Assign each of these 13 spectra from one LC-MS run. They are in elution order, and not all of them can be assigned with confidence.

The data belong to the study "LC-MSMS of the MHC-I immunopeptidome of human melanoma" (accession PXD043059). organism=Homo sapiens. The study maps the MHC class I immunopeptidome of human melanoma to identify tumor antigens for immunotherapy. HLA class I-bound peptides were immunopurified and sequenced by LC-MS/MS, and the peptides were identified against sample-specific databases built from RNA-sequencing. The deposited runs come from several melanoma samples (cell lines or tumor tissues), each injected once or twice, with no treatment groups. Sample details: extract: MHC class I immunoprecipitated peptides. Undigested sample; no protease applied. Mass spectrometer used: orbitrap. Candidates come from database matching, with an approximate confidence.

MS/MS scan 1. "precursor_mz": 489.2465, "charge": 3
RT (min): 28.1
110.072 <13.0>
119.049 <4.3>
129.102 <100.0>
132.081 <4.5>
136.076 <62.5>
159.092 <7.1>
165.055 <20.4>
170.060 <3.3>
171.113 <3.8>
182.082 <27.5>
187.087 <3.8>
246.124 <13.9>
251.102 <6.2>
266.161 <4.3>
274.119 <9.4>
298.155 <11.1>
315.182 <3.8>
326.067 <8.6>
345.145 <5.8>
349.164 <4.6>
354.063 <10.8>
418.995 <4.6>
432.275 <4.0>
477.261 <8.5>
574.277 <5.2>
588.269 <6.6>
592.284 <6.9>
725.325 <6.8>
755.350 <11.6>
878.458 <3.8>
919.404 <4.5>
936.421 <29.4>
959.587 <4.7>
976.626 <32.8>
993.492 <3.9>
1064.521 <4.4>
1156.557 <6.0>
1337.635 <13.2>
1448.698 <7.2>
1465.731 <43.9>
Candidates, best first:
1. KSWKPNHKDYY (prob. 98%)
Molecular formula: C69H96N18O18
Precursor error: +1.8 ppm
Bonds covered: 7 of 10
Neutral mass: 1464.718 Da
Identified fragments:
110.072 <13.0> = imm H
119.049 <4.3> = ?
129.102 <100.0> = ?
132.081 <4.5> = ?
136.076 <62.5> = imm Y
159.092 <7.1> = imm W
165.055 <20.4> = ?
170.060 <3.3> = ?
171.113 <3.8> = ?
182.082 <27.5> = y1
187.087 <3.8> = ?
246.124 <13.9> = ?
251.102 <6.2> = ?
266.161 <4.3> = ?
274.119 <9.4> = ?
298.155 <11.1> = ?
315.182 <3.8> = ?
326.067 <8.6> = ?
345.145 <5.8> = y2
349.164 <4.6> = internal PNH
354.063 <10.8> = ?
418.995 <4.6> = ?
432.275 <4.0> = ?
477.261 <8.5> = internal KPNH
574.277 <5.2> = ?
588.269 <6.6> = y4
592.284 <6.9> = internal PNHKD
725.325 <6.8> = y5
755.350 <11.6> = internal PNHKDY
878.458 <3.8> = b7
919.404 <4.5> = y7-17
936.421 <29.4> = y7
959.587 <4.7> = ?
976.626 <32.8> = ?
993.492 <3.9> = ?
1064.521 <4.4> = y8
1156.557 <6.0> = ?
1337.635 <13.2> = y10
1448.698 <7.2> = ?
1465.731 <43.9> = parent

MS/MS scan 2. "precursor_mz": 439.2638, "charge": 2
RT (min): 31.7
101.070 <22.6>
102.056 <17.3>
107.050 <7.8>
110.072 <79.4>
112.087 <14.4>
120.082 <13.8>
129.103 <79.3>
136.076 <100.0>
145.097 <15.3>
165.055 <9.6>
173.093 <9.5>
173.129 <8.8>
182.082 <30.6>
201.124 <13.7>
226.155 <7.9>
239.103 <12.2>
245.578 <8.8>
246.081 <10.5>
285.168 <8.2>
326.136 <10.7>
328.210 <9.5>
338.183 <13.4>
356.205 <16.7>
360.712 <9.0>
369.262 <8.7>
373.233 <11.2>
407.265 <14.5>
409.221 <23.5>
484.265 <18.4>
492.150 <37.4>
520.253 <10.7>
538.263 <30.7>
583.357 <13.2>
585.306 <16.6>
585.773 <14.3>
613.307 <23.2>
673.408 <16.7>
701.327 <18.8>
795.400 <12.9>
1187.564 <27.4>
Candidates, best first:
1. TAM[+15.9949]KKIGL (prob. 40%)
2. KAGVLARY (prob. 10%)
3. anything else (prob. 50%)
More than one sequence is compatible with the scan.
Neutral mass: 876.513 Da
Identified fragments (best match):
101.070 <22.6> = ?
102.056 <17.3> = ?
107.050 <7.8> = ?
110.072 <79.4> = ?
112.087 <14.4> = ?
120.082 <13.8> = ?
129.103 <79.3> = ?
136.076 <100.0> = ?
145.097 <15.3> = a2
165.055 <9.6> = ?
173.093 <9.5> = b2
173.129 <8.8> = ?
182.082 <30.6> = ?
201.124 <13.7> = ?
226.155 <7.9> = ?
239.103 <12.2> = ?
245.578 <8.8> = ?
246.081 <10.5> = ?
285.168 <8.2> = ?
326.136 <10.7> = ?
328.210 <9.5> = ?
338.183 <13.4> = ?
356.205 <16.7> = ?
360.712 <9.0> = ?
369.262 <8.7> = ?
373.233 <11.2> = ?
407.265 <14.5> = parent-64^2
409.221 <23.5> = ?
484.265 <18.4> = ?
492.150 <37.4> = ?
520.253 <10.7> = ?
538.263 <30.7> = ?
583.357 <13.2> = ?
585.306 <16.6> = ?
585.773 <14.3> = ?
613.307 <23.2> = ?
673.408 <16.7> = ?
701.327 <18.8> = ?
795.400 <12.9> = ?
1187.564 <27.4> = ?

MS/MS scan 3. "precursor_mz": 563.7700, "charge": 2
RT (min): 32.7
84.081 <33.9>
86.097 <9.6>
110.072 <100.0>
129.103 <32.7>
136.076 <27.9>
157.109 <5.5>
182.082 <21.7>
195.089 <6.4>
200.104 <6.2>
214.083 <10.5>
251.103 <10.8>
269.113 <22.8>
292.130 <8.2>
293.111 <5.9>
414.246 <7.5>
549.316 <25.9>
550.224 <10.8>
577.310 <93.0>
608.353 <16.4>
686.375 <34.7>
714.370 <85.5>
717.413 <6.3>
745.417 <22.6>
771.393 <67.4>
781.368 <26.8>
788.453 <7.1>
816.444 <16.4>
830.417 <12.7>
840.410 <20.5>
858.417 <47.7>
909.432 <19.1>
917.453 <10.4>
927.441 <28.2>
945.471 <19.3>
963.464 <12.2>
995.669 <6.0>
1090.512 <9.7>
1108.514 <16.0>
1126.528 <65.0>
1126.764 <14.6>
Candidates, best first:
1. RSLGYHGSSY (prob. 99%)
Molecular formula: C49H71N15O16
Precursor error: +4.5 ppm
Bonds covered: 6 of 9
Neutral mass: 1125.525 Da
Identified fragments:
84.081 <33.9> = ?
86.097 <9.6> = imm L/I
110.072 <100.0> = imm H
129.103 <32.7> = ?
136.076 <27.9> = imm Y
157.109 <5.5> = ?
182.082 <21.7> = y1
195.089 <6.4> = internal HG
200.104 <6.2> = ?
214.083 <10.5> = ?
251.103 <10.8> = y2-18
269.113 <22.8> = y2
292.130 <8.2> = ?
293.111 <5.9> = ?
414.246 <7.5> = b4
549.316 <25.9> = a5
550.224 <10.8> = y5
577.310 <93.0> = b5
608.353 <16.4> = ?
686.375 <34.7> = a6
714.370 <85.5> = b6
717.413 <6.3> = ?
745.417 <22.6> = ?
771.393 <67.4> = b7
781.368 <26.8> = ?
788.453 <7.1> = ?
816.444 <16.4> = ?
830.417 <12.7> = ?
840.410 <20.5> = b8-18
858.417 <47.7> = b8
909.432 <19.1> = ?
917.453 <10.4> = ?
927.441 <28.2> = b9-18
945.471 <19.3> = ?
963.464 <12.2> = ?
995.669 <6.0> = ?
1090.512 <9.7> = ?
1108.514 <16.0> = ?
1126.528 <65.0> = parent
1126.764 <14.6> = ?

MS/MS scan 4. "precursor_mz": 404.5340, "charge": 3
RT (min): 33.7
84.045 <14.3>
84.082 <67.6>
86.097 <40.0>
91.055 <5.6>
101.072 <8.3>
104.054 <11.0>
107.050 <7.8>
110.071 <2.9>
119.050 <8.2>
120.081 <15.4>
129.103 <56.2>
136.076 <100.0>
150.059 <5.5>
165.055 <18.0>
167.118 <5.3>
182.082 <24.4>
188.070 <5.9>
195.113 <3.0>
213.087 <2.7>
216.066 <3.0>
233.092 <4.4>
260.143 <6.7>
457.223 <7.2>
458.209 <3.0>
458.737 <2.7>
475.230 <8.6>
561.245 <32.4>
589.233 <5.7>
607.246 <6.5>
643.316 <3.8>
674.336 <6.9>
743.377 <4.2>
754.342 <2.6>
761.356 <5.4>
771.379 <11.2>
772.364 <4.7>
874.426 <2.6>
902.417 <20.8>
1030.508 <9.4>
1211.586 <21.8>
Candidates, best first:
1. KMQSLRDGNY (prob. 90%)
Molecular formula: C50H82N16O17S
Precursor error: +3.1 ppm
Bonds covered: 4 of 9
Neutral mass: 1210.580 Da
Identified fragments:
84.045 <14.3> = imm Q-17
84.082 <67.6> = imm K-17
86.097 <40.0> = imm L/I
91.055 <5.6> = ?
101.072 <8.3> = imm Q
104.054 <11.0> = imm M
107.050 <7.8> = ?
110.071 <2.9> = ?
119.050 <8.2> = ?
120.081 <15.4> = ?
129.103 <56.2> = ?
136.076 <100.0> = imm Y
150.059 <5.5> = ?
165.055 <18.0> = ?
167.118 <5.3> = ?
182.082 <24.4> = y1
188.070 <5.9> = ?
195.113 <3.0> = ?
213.087 <2.7> = ?
216.066 <3.0> = ?
233.092 <4.4> = ?
260.143 <6.7> = b2
457.223 <7.2> = b4-18
458.209 <3.0> = b4-17
458.737 <2.7> = b8^2
475.230 <8.6> = b4
561.245 <32.4> = ?
589.233 <5.7> = ?
607.246 <6.5> = y5-17
643.316 <3.8> = ?
674.336 <6.9> = ?
743.377 <4.2> = ?
754.342 <2.6> = ?
761.356 <5.4> = ?
771.379 <11.2> = ?
772.364 <4.7> = ?
874.426 <2.6> = ?
902.417 <20.8> = ?
1030.508 <9.4> = b9
1211.586 <21.8> = parent

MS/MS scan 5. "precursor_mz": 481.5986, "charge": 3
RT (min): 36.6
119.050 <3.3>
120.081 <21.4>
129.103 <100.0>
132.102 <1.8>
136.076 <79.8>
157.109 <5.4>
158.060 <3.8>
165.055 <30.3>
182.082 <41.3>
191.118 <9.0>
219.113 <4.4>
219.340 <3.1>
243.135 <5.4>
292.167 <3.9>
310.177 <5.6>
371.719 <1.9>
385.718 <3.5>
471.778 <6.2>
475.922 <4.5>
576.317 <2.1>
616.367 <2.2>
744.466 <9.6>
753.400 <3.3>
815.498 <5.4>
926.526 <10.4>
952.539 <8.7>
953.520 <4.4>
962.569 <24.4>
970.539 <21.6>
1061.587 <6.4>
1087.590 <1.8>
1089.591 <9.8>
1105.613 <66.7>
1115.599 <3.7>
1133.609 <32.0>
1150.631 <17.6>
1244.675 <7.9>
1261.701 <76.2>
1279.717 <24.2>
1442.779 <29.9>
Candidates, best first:
1. RQISREVTYKY (prob. 90%)
Molecular formula: C64H103N19O19
Precursor error: +4.3 ppm
Bonds covered: 4 of 10
Neutral mass: 1441.774 Da
Identified fragments:
119.050 <3.3> = ?
120.081 <21.4> = ?
129.103 <100.0> = ?
132.102 <1.8> = ?
136.076 <79.8> = imm Y
157.109 <5.4> = ?
158.060 <3.8> = ?
165.055 <30.3> = ?
182.082 <41.3> = y1
191.118 <9.0> = b3-17^2
219.113 <4.4> = ?
219.340 <3.1> = ?
243.135 <5.4> = ?
292.167 <3.9> = y2-18
310.177 <5.6> = y2
371.719 <1.9> = ?
385.718 <3.5> = b6^2
471.778 <6.2> = ?
475.922 <4.5> = parent-17^3
576.317 <2.1> = ?
616.367 <2.2> = ?
744.466 <9.6> = ?
753.400 <3.3> = b6-17
815.498 <5.4> = ?
926.526 <10.4> = ?
952.539 <8.7> = b8-18
953.520 <4.4> = b8-17
962.569 <24.4> = ?
970.539 <21.6> = b8
1061.587 <6.4> = ?
1087.590 <1.8> = ?
1089.591 <9.8> = ?
1105.613 <66.7> = a9
1115.599 <3.7> = b9-18
1133.609 <32.0> = b9
1150.631 <17.6> = ?
1244.675 <7.9> = b10-17
1261.701 <76.2> = b10
1279.717 <24.2> = ?
1442.779 <29.9> = parent

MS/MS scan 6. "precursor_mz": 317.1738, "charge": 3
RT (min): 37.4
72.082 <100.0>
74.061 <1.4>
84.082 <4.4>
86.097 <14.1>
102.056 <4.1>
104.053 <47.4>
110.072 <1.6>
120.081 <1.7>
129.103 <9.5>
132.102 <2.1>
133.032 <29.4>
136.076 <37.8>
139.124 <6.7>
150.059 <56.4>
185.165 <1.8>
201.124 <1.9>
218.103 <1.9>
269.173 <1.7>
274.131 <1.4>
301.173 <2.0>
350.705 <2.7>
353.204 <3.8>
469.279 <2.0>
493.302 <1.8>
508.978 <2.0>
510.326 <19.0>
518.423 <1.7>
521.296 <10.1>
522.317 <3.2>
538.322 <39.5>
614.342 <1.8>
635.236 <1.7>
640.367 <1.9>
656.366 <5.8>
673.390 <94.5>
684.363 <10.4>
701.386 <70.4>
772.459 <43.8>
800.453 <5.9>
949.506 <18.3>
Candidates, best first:
1. RRGPAYVM (prob. 90%)
Molecular formula: C41H68N14O10S
Precursor error: +3.4 ppm
Bonds covered: 3 of 7
Neutral mass: 948.500 Da
Identified fragments:
72.082 <100.0> = imm V
74.061 <1.4> = ?
84.082 <4.4> = ?
86.097 <14.1> = ?
102.056 <4.1> = ?
104.053 <47.4> = imm M
110.072 <1.6> = ?
120.081 <1.7> = ?
129.103 <9.5> = ?
132.102 <2.1> = ?
133.032 <29.4> = ?
136.076 <37.8> = imm Y
139.124 <6.7> = ?
150.059 <56.4> = y1
185.165 <1.8> = ?
201.124 <1.9> = ?
218.103 <1.9> = ?
269.173 <1.7> = ?
274.131 <1.4> = ?
301.173 <2.0> = ?
350.705 <2.7> = ?
353.204 <3.8> = b3-17
469.279 <2.0> = ?
493.302 <1.8> = ?
508.978 <2.0> = ?
510.326 <19.0> = a5
518.423 <1.7> = ?
521.296 <10.1> = b5-17
522.317 <3.2> = ?
538.322 <39.5> = b5
614.342 <1.8> = ?
635.236 <1.7> = ?
640.367 <1.9> = ?
656.366 <5.8> = ?
673.390 <94.5> = a6
684.363 <10.4> = b6-17
701.386 <70.4> = b6
772.459 <43.8> = a7
800.453 <5.9> = b7
949.506 <18.3> = parent

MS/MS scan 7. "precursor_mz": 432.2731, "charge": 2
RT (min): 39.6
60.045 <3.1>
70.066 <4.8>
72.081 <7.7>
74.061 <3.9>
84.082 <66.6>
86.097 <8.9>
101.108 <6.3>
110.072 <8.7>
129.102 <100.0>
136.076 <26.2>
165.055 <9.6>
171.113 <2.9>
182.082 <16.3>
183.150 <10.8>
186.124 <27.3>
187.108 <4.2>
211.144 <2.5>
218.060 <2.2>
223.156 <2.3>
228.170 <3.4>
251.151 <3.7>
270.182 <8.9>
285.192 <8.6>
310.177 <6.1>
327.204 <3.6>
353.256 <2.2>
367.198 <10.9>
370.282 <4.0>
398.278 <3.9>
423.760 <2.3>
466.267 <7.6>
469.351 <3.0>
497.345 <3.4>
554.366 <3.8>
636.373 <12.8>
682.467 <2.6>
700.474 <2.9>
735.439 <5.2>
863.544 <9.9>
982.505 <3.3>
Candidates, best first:
1. KVGIVGKY (prob. 99%)
Molecular formula: C41H70N10O10
Precursor error: +4.6 ppm
Bonds covered: 7 of 7
Neutral mass: 862.532 Da
Identified fragments:
60.045 <3.1> = ?
70.066 <4.8> = ?
72.081 <7.7> = imm V
74.061 <3.9> = ?
84.082 <66.6> = imm K-17
86.097 <8.9> = imm L/I
101.108 <6.3> = a1
110.072 <8.7> = ?
129.102 <100.0> = ?
136.076 <26.2> = imm Y
165.055 <9.6> = ?
171.113 <2.9> = ?
182.082 <16.3> = y1
183.150 <10.8> = ?
186.124 <27.3> = ?
187.108 <4.2> = ?
211.144 <2.5> = b2-17
218.060 <2.2> = ?
223.156 <2.3> = ?
228.170 <3.4> = b2
251.151 <3.7> = ?
270.182 <8.9> = internal VGI
285.192 <8.6> = b3
310.177 <6.1> = y2
327.204 <3.6> = internal GIVG
353.256 <2.2> = ?
367.198 <10.9> = y3
370.282 <4.0> = a4
398.278 <3.9> = b4
423.760 <2.3> = parent-17^2
466.267 <7.6> = y4
469.351 <3.0> = a5
497.345 <3.4> = b5
554.366 <3.8> = b6
636.373 <12.8> = y6
682.467 <2.6> = b7
700.474 <2.9> = ?
735.439 <5.2> = y7
863.544 <9.9> = ?
982.505 <3.3> = ?

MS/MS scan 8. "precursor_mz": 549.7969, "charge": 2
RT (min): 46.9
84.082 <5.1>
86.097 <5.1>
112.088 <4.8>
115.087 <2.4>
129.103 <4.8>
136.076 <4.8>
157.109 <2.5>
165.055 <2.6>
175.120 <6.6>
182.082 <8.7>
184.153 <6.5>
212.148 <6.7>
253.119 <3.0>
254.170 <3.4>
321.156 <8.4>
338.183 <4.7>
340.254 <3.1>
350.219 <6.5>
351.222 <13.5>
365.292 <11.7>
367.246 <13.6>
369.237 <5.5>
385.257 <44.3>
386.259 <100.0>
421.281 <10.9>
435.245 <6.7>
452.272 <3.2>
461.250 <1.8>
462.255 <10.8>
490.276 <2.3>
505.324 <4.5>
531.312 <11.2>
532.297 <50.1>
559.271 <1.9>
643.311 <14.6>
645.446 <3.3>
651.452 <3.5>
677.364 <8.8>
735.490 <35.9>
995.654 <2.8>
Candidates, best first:
1. KFKEIAEAY (prob. 45%)
2. RGFTWLRY (prob. 25%)
3. anything else (prob. 30%)
More than one sequence is compatible with the scan.
Neutral mass: 1097.579 Da
Identified fragments (best match):
84.082 <5.1> = imm K-17
86.097 <5.1> = imm L/I
112.088 <4.8> = ?
115.087 <2.4> = ?
129.103 <4.8> = ?
136.076 <4.8> = imm Y
157.109 <2.5> = ?
165.055 <2.6> = ?
175.120 <6.6> = ?
182.082 <8.7> = y1
184.153 <6.5> = ?
212.148 <6.7> = ?
253.119 <3.0> = y2
254.170 <3.4> = ?
321.156 <8.4> = ?
338.183 <4.7> = ?
340.254 <3.1> = ?
350.219 <6.5> = b6-18^2
351.222 <13.5> = ?
365.292 <11.7> = ?
367.246 <13.6> = ?
369.237 <5.5> = ?
385.257 <44.3> = ?
386.259 <100.0> = b3-18
421.281 <10.9> = ?
435.245 <6.7> = ?
452.272 <3.2> = ?
461.250 <1.8> = ?
462.255 <10.8> = ?
490.276 <2.3> = ?
505.324 <4.5> = ?
531.312 <11.2> = ?
532.297 <50.1> = ?
559.271 <1.9> = ?
643.311 <14.6> = ?
645.446 <3.3> = ?
651.452 <3.5> = ?
677.364 <8.8> = ?
735.490 <35.9> = ?
995.654 <2.8> = ?

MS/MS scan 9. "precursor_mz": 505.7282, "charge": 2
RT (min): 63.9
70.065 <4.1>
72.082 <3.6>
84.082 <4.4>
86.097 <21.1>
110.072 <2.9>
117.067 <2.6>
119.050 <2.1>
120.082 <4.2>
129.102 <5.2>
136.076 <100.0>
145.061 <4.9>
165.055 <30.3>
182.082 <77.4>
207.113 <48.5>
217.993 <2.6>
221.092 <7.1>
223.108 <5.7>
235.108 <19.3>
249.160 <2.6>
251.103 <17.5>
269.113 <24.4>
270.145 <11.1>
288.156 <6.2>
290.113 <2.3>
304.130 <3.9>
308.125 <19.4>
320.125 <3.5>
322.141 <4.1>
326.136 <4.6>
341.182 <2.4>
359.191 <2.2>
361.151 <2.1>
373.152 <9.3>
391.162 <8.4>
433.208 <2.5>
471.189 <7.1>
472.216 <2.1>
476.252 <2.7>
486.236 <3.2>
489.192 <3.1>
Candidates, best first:
1. AYSSIYGSY (prob. 99%)
Molecular formula: C47H63N9O16
Precursor error: +2.5 ppm
Bonds covered: 5 of 8
Neutral mass: 1009.442 Da
Identified fragments:
70.065 <4.1> = ?
72.082 <3.6> = ?
84.082 <4.4> = ?
86.097 <21.1> = imm L/I
110.072 <2.9> = ?
117.067 <2.6> = internal GS-28
119.050 <2.1> = ?
120.082 <4.2> = ?
129.102 <5.2> = ?
136.076 <100.0> = imm Y
145.061 <4.9> = internal GS
165.055 <30.3> = ?
182.082 <77.4> = y1
207.113 <48.5> = a2
217.993 <2.6> = ?
221.092 <7.1> = internal YG
223.108 <5.7> = ?
235.108 <19.3> = b2
249.160 <2.6> = ?
251.103 <17.5> = y2-18
269.113 <24.4> = y2
270.145 <11.1> = internal SSI-18
288.156 <6.2> = internal SSI
290.113 <2.3> = ?
304.130 <3.9> = b3-18
308.125 <19.4> = y3-18
320.125 <3.5> = ?
322.141 <4.1> = b3
326.136 <4.6> = y3
341.182 <2.4> = ?
359.191 <2.2> = ?
361.151 <2.1> = ?
373.152 <9.3> = ?
391.162 <8.4> = b4-18
433.208 <2.5> = ?
471.189 <7.1> = y4-18
472.216 <2.1> = ?
476.252 <2.7> = ?
486.236 <3.2> = ?
489.192 <3.1> = ?

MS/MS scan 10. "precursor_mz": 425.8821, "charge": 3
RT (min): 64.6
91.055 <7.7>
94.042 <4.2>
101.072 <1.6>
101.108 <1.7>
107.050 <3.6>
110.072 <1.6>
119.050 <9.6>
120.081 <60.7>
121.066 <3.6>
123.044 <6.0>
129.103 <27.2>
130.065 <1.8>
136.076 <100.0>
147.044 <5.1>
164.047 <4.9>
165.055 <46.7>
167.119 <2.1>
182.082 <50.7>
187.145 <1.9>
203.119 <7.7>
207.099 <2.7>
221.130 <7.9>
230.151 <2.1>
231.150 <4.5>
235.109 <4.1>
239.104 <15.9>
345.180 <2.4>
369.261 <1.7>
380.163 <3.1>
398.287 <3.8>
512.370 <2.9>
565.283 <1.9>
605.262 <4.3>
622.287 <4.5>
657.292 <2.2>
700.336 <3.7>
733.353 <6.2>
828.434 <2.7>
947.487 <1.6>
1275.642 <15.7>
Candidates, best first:
1. KTDMEKLTFY (prob. 99%)
Molecular formula: C58H90N12O18S
Precursor error: +2.2 ppm
Bonds covered: 6 of 9
Neutral mass: 1274.624 Da
Identified fragments:
91.055 <7.7> = ?
94.042 <4.2> = ?
101.072 <1.6> = ?
101.108 <1.7> = a1
107.050 <3.6> = ?
110.072 <1.6> = ?
119.050 <9.6> = ?
120.081 <60.7> = imm F
121.066 <3.6> = ?
123.044 <6.0> = ?
129.103 <27.2> = ?
130.065 <1.8> = ?
136.076 <100.0> = imm Y
147.044 <5.1> = ?
164.047 <4.9> = ?
165.055 <46.7> = ?
167.119 <2.1> = ?
182.082 <50.7> = y1
187.145 <1.9> = ?
203.119 <7.7> = ?
207.099 <2.7> = ?
221.130 <7.9> = ?
230.151 <2.1> = b2
231.150 <4.5> = ?
235.109 <4.1> = ?
239.104 <15.9> = ?
345.180 <2.4> = b3
369.261 <1.7> = ?
380.163 <3.1> = ?
398.287 <3.8> = ?
512.370 <2.9> = ?
565.283 <1.9> = ?
605.262 <4.3> = b5
622.287 <4.5> = ?
657.292 <2.2> = ?
700.336 <3.7> = ?
733.353 <6.2> = b6
828.434 <2.7> = b7-18
947.487 <1.6> = b8
1275.642 <15.7> = ?

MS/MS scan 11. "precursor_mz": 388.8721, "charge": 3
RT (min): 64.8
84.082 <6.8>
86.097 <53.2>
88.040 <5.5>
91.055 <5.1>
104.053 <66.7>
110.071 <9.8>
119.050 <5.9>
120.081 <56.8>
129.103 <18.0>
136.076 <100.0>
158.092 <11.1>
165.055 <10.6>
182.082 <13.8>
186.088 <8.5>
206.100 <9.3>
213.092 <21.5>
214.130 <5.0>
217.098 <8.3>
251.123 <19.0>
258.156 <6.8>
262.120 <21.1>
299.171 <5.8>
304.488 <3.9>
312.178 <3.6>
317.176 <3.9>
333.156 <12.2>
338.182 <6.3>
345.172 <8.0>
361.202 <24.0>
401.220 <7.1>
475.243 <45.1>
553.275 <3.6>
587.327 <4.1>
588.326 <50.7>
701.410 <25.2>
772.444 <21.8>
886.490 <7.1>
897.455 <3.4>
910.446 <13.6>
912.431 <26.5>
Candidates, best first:
1. MFNALIHRY (prob. 99%)
Molecular formula: C54H81N15O12S
Precursor error: +3.0 ppm
Bonds covered: 7 of 8
Neutral mass: 1163.594 Da
Identified fragments:
84.082 <6.8> = ?
86.097 <53.2> = imm L/I
88.040 <5.5> = ?
91.055 <5.1> = ?
104.053 <66.7> = imm M
110.071 <9.8> = imm H
119.050 <5.9> = ?
120.081 <56.8> = imm F
129.103 <18.0> = ?
136.076 <100.0> = imm Y
158.092 <11.1> = internal NA-28
165.055 <10.6> = ?
182.082 <13.8> = y1
186.088 <8.5> = internal NA
206.100 <9.3> = ?
213.092 <21.5> = ?
214.130 <5.0> = ?
217.098 <8.3> = ?
251.123 <19.0> = a2
258.156 <6.8> = y6^3
262.120 <21.1> = internal FN
299.171 <5.8> = internal NAL
304.488 <3.9> = ?
312.178 <3.6> = ?
317.176 <3.9> = ?
333.156 <12.2> = internal FNA
338.182 <6.3> = y2
345.172 <8.0> = ?
361.202 <24.0> = ?
401.220 <7.1> = ?
475.243 <45.1> = y3
553.275 <3.6> = ?
587.327 <4.1> = ?
588.326 <50.7> = y4
701.410 <25.2> = y5
772.444 <21.8> = y6
886.490 <7.1> = y7
897.455 <3.4> = ?
910.446 <13.6> = ?
912.431 <26.5> = ?

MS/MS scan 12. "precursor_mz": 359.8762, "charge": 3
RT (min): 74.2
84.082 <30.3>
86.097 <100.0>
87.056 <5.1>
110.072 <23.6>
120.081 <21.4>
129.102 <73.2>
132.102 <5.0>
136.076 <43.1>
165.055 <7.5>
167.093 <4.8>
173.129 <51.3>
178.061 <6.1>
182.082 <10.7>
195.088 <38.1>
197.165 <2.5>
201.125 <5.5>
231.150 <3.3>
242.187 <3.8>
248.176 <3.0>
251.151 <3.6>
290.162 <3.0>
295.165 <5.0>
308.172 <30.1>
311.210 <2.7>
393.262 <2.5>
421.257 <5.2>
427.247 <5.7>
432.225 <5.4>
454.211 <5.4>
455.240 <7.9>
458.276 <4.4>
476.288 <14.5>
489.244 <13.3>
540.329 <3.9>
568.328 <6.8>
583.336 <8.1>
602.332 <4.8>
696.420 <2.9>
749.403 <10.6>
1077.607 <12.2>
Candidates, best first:
1. SLKFLGHLY (prob. 99%)
Molecular formula: C53H80N12O12
Precursor error: +4.5 ppm
Bonds covered: 7 of 8
Neutral mass: 1076.607 Da
Identified fragments:
84.082 <30.3> = imm K-17
86.097 <100.0> = imm L/I
87.056 <5.1> = ?
110.072 <23.6> = imm H
120.081 <21.4> = imm F
129.102 <73.2> = ?
132.102 <5.0> = ?
136.076 <43.1> = imm Y
165.055 <7.5> = ?
167.093 <4.8> = internal GH-28
173.129 <51.3> = a2
178.061 <6.1> = ?
182.082 <10.7> = y1
195.088 <38.1> = internal GH
197.165 <2.5> = ?
201.125 <5.5> = b2
231.150 <3.3> = ?
242.187 <3.8> = internal LK
248.176 <3.0> = ?
251.151 <3.6> = internal HL
290.162 <3.0> = ?
295.165 <5.0> = y2
308.172 <30.1> = internal LGH
311.210 <2.7> = b3-18
393.262 <2.5> = ?
421.257 <5.2> = internal LGHL
427.247 <5.7> = ?
432.225 <5.4> = y3
454.211 <5.4> = ?
455.240 <7.9> = internal FLGH
458.276 <4.4> = b4-18
476.288 <14.5> = b4
489.244 <13.3> = y4
540.329 <3.9> = ?
568.328 <6.8> = ?
583.336 <8.1> = ?
602.332 <4.8> = y5
696.420 <2.9> = ?
749.403 <10.6> = y6
1077.607 <12.2> = parent

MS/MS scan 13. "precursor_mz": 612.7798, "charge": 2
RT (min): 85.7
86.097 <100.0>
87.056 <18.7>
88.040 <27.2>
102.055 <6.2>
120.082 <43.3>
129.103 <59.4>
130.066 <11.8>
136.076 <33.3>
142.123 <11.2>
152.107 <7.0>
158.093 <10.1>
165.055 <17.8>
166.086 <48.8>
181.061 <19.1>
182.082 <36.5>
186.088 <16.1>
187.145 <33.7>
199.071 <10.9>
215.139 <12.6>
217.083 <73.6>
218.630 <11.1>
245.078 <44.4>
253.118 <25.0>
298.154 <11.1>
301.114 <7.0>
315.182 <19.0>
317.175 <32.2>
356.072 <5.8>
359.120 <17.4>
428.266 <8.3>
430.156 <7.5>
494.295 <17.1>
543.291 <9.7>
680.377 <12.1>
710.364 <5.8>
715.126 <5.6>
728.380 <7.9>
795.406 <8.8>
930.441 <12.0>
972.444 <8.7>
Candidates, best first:
1. DENADWKLSF (prob. 99%)
Molecular formula: C55H77N13O19
Precursor error: -0.7 ppm
Bonds covered: 7 of 9
Neutral mass: 1223.545 Da
Identified fragments:
86.097 <100.0> = imm L/I
87.056 <18.7> = imm N
88.040 <27.2> = a1
102.055 <6.2> = imm E
120.082 <43.3> = imm F
129.103 <59.4> = ?
130.066 <11.8> = ?
136.076 <33.3> = ?
142.123 <11.2> = ?
152.107 <7.0> = ?
158.093 <10.1> = internal NA-28
165.055 <17.8> = ?
166.086 <48.8> = y1
181.061 <19.1> = ?
182.082 <36.5> = ?
186.088 <16.1> = internal NA
187.145 <33.7> = ?
199.071 <10.9> = ?
215.139 <12.6> = ?
217.083 <73.6> = a2
218.630 <11.1> = ?
245.078 <44.4> = b2
253.118 <25.0> = y2
298.154 <11.1> = ?
301.114 <7.0> = internal NAD
315.182 <19.0> = internal WK
317.175 <32.2> = ?
356.072 <5.8> = ?
359.120 <17.4> = b3
428.266 <8.3> = internal WKL
430.156 <7.5> = b4
494.295 <17.1> = y4
543.291 <9.7> = internal DWKL
680.377 <12.1> = y5
710.364 <5.8> = ?
715.126 <5.6> = ?
728.380 <7.9> = ?
795.406 <8.8> = y6
930.441 <12.0> = ?
972.444 <8.7> = b8